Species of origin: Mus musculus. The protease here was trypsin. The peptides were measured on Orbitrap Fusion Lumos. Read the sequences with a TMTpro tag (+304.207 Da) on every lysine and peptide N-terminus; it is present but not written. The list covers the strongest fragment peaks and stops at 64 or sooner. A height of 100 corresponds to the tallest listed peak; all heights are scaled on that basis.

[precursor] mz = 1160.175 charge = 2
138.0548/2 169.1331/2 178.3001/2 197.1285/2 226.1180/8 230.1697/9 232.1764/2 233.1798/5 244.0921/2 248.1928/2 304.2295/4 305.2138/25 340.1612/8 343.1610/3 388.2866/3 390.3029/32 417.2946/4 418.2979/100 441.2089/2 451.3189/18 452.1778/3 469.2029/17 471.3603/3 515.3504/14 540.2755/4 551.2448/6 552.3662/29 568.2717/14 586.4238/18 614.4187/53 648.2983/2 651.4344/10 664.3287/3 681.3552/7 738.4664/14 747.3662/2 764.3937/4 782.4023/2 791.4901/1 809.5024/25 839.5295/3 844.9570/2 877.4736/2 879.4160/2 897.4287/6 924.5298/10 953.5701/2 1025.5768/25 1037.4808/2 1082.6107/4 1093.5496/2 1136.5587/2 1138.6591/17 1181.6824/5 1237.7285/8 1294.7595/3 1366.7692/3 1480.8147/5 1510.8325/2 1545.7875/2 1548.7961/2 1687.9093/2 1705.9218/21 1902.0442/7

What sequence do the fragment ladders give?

Precursor (2+) at m/z 1160.175: neutral mass 2318.335 Da.

We read the y series from the C-terminus, starting from water plus a proton (19.018):
y1 451.3189: +432.3011 = K(+304.21)
y2 552.3662: +101.0473 = T
y3 651.4344: +99.0682 = V
y4 738.4664: +87.0320 = S
y5 809.5024: +71.0360 = A
y6 924.5298: +115.0274 = D
y7 1025.5768: +101.0470 = T
y8 1138.6591: +113.0823 = L/I
y9 1237.7285: +99.0694 = V
y10 1366.7692: +129.0407 = E
y11 1480.8147: +114.0455 = N
y13 1705.9218: +225.1071 = tentatively P + Q, order unknown
y15 1902.0442: +196.1224 = tentatively P + V, order unknown
Delta (MH+ - last y): 417.30 = L/I with the terminal +304.21

b ladder as read from the N-terminus, with a proton (1.007) as the base:
b1 418.2979: +417.2906 = L/I with the terminal +304.21
b2 515.3504: +97.0525 = P
b3 614.4187: +99.0683 = V
b5 839.5295: +225.1108 = tentatively P + Q, order unknown
b6 953.5701: +114.0406 = N
b7 1082.6107: +129.0406 = E
b8 1181.6824: +99.0717 = V
b9 1294.7595: +113.0771 = L/I
b11 1510.8325: +216.0730 = tentatively D + T, or E + S, order unknown

Together the steps give LPV<225.1108>NEVLTDASVTK, with each open stretch written as its mass. Mass does not tell L from I, so L stands for either.

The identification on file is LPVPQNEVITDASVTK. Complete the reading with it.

PQ accounts for the 225.1108 gap (calc. 225.111).
Total: 2318.334 Da calculated, 2318.335 Da from the precursor.

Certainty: very strong
Annotation: 169.1331 (internal PV-CO), 197.1285 (internal PV), 226.1180 (internal PQ), 244.0921 (internal NE), 305.2138 (cleaved tag), 340.1612 (internal PQN), 343.1610 (internal NEV), 390.3029 (a_1), 418.2979 (b_1), 451.3189 (y_1), 469.2029 (internal PQNE), 515.3504 (b_2), 552.3662 (y_2), 568.2717 (internal PQNEV), 586.4238 (a_3), 614.4187 (b_3), 651.4344 (y_3), 681.3552 (internal PQNEVI), 738.4664 (y_4), 791.4901 (y_5-H2O), 809.5024 (y_5), 839.5295 (b_5), 844.9570 (y_13-NH3++), 924.5298 (y_6), 953.5701 (b_6), 1025.5768 (y_7), 1082.6107 (b_7), 1138.6591 (y_8), 1181.6824 (b_8), 1237.7285 (y_9), 1294.7595 (b_9), 1366.7692 (y_10), 1480.8147 (y_11), 1510.8325 (b_11), 1687.9093 (y_13-H2O), 1705.9218 (y_13), 1902.0442 (y_15)